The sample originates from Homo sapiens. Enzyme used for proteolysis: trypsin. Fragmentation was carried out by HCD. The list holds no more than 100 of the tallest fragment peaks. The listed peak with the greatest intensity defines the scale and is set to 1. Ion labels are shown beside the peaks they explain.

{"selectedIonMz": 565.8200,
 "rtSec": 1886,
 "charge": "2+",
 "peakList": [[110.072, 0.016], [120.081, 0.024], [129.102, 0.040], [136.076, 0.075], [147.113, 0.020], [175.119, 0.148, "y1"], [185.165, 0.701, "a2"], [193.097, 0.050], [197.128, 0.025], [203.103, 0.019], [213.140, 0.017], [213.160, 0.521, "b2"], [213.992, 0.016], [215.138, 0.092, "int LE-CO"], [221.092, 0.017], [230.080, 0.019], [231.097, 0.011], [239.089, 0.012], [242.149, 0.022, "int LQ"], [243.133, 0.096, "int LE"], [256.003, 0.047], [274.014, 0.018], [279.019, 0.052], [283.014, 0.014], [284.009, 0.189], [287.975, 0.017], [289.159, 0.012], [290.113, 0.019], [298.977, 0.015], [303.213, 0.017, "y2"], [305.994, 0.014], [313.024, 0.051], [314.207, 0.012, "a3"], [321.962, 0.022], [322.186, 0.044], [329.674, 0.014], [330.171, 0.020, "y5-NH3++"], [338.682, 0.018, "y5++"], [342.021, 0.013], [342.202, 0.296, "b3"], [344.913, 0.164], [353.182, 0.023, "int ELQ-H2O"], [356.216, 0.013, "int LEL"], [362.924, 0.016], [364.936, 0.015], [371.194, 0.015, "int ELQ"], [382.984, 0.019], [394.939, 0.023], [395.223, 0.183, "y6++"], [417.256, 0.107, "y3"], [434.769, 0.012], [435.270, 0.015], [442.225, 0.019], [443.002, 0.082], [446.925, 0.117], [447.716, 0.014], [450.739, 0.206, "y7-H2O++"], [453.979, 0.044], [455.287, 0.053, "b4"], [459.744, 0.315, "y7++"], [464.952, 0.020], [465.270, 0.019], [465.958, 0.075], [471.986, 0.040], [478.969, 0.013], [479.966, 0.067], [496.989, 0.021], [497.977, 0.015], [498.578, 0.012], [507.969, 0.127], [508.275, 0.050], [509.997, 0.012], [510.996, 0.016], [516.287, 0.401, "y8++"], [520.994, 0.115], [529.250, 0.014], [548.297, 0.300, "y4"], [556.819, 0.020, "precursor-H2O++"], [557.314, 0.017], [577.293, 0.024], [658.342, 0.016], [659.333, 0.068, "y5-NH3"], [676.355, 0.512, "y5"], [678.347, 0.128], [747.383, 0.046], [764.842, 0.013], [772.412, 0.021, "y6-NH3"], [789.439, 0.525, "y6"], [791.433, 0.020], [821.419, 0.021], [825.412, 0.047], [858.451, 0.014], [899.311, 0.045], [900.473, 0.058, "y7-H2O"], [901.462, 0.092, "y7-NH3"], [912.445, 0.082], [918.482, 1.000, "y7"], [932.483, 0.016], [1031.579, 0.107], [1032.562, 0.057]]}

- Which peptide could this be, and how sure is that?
  VLELQMNKR
How sure: 0.99

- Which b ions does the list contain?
  b2, b3 and b4.